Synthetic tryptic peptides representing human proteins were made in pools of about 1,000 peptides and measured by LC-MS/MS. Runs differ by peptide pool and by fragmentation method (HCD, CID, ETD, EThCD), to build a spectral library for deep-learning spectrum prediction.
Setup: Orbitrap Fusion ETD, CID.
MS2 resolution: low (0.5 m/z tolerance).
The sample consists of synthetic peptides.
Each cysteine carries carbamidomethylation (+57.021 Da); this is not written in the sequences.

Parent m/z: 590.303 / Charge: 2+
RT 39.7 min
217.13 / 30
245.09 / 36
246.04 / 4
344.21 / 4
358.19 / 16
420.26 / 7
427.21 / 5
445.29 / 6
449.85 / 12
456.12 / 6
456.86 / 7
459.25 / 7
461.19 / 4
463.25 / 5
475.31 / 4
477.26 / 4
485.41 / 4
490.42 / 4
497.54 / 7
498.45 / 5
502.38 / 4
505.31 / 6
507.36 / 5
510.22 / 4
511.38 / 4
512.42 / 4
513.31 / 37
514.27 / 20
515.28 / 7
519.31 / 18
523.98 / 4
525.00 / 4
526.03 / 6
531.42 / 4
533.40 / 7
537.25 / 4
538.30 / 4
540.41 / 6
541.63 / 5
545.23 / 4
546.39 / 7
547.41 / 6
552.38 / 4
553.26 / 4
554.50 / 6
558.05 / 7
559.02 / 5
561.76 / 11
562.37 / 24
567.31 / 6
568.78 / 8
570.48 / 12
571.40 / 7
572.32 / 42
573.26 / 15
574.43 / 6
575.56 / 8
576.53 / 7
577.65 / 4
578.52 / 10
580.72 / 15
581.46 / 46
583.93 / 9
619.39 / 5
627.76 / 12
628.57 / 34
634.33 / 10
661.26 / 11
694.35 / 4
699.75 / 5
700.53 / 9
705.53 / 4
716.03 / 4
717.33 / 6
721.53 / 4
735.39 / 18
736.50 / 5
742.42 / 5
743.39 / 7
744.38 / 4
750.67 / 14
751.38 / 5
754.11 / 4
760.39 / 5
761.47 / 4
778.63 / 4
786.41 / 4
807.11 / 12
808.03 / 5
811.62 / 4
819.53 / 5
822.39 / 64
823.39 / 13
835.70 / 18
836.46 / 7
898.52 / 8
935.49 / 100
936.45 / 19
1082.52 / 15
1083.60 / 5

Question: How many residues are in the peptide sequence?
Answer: 10 residues in total.

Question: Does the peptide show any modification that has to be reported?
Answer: Modifications to report: none.

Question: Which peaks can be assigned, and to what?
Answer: 935.49 y8; 822.39 y7; 581.46 precursor-H2O++; 245.09 b2; 217.13 a2; 936.45 y8 M+1; 735.39 y6; 519.31 y4; 358.19 b3; 1082.52 y9; 823.39 y7 M+1; 661.26 b6; 634.33 y5; 546.39 b5; 420.26 y3; 717.33 y6-H2O; 445.29 b4; 742.42 b7-H2O; 427.21 b4-H2O; 760.39 b7; 1083.60 y9 M+1; 736.50 y6 M+1

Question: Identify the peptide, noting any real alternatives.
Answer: PFLSTDVWSK [90%]